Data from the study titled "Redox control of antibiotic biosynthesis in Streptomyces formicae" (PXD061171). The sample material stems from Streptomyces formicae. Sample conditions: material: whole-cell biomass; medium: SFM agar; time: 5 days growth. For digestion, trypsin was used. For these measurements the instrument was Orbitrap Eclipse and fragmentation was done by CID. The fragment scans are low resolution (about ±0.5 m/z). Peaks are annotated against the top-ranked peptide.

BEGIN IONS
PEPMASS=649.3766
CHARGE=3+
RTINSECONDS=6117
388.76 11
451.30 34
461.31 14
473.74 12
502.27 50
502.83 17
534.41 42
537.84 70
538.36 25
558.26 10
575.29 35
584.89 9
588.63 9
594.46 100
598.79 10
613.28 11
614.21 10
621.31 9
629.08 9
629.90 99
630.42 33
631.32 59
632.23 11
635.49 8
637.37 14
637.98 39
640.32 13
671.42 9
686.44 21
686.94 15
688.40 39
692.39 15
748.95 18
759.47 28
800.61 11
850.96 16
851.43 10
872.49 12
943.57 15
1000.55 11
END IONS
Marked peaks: 461.31 (y4), 537.84 (b7++), 558.26 (y5-NH3), 575.29 (y5), 594.46 (b8++), 629.90 (b9++), 671.42 (y6-NH3), 686.44 (b10++), 688.40 (y6), 759.47 (y7), 800.61 (b12++), 850.96 (b13++), 872.49 (y8), 943.57 (y9)
Matches:
* [TMTpro]-NPLFQVALALNNTAR (confidence 0.90)
Modifications: a TMTpro tag on the N-terminus; Molecular formula: C81[13C]7H145N23[15N]2O24; Theoretical neutral mass: 1945.1070 Da; Cleavages seen: 8 of 14; From protein: Siderophore biosynthesis non-ribosomal peptide synthetase modules, Bacillibactin synthetase component F (KY5_0657c, A0A291Q2F5); Measured neutral mass: 1945.108 Da; Order not fixed by the main ion series: N1-V6, A14-R15